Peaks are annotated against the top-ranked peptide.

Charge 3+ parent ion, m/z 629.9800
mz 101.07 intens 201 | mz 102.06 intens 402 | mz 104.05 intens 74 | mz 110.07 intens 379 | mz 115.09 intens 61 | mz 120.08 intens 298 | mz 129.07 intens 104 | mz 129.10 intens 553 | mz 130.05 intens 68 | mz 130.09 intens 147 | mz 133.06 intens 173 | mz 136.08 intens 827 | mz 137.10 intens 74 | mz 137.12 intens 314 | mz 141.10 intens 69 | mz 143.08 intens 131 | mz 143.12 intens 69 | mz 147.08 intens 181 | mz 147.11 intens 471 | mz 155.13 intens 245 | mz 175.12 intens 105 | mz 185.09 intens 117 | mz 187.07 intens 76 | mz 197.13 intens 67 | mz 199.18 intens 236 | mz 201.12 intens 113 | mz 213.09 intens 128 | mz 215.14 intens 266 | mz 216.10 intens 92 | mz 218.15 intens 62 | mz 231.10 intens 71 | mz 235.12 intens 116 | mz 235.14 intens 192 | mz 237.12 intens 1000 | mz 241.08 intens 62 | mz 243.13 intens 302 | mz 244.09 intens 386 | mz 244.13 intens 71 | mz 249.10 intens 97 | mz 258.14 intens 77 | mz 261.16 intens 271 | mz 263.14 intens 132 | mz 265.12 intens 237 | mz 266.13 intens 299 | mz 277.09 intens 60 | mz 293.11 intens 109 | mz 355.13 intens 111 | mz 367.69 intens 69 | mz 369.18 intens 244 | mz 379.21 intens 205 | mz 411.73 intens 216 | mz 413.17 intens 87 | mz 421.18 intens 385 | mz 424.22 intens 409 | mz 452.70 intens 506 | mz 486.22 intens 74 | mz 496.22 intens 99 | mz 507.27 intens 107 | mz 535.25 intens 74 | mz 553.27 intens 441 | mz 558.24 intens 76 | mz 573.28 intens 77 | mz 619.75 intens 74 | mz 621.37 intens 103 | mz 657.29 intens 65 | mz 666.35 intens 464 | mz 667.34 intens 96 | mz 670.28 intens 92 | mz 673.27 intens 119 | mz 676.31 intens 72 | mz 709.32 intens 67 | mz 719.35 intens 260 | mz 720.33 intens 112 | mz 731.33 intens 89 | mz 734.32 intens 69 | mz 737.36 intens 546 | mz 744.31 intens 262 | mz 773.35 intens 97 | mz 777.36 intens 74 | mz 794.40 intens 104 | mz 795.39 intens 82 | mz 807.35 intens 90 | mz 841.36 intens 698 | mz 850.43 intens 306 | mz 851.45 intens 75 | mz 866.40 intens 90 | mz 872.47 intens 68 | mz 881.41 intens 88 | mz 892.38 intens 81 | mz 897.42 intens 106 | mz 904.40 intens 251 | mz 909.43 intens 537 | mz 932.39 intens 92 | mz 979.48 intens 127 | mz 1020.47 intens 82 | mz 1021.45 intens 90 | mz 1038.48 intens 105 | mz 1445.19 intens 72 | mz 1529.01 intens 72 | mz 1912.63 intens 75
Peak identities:
* 147.11 = y1+
* 261.16 = y2+
* 424.22 = y3+
* 553.27 = y4+
* 666.35 = y5+
* 795.39 = y6+
* 909.43 = y7+
* 1038.48 = y8+
* 379.21 = b3+
* 507.27 = b4+
* 737.36 = b6+
* 369.18 = b6++
* 850.43 = b7+
* 979.48 = b8+
* 129.10 = y1-H2O+
* 130.09 = y1-NH3+
* 244.13 = y2-NH3+
* 535.25 = y4-H2O+
* 777.36 = y6-H2O+
* 1020.47 = y8-H2O+
* 1021.45 = y8-NH3+
* 719.35 = b6-H2O+
* 720.33 = b6-NH3+
* 486.22 = int(ELEN)
* 496.22 = int(HQTE)
* 101.07 = imm. Q
* 102.06 = imm. E
* 110.07 = imm. H
* 136.08 = imm. Y
Suggested sequence: LQHQTELENQ(+0.98)LEYNK
Confidence: more likely than not, 80%
Lower-ranked matches: LQHQTELEN(+0.98)QLEYNK, less likely, 20%
Same sequence; the site is what is uncertain.
From protein: Serine/threonine-protein kinase TAO3 (TAOK3, Q9H2K8)
Species: Homo sapiens
Neutral mass: 1886.918 Da

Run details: This sample is of Homo sapiens origin. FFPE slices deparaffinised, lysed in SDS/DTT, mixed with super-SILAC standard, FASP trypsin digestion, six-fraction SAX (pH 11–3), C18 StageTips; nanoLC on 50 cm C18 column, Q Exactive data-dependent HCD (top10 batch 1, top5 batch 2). Sample details: material: formalin-fixed paraffin-embedded tumor tissue; clinical group: diffuse large B-cell lymphoma; mixed: patient tumor and super-SILAC cell line standard; extract: tryptic peptides, strong anion exchange fractionation. The digesting enzyme was trypsin. Fragmentation = HCD.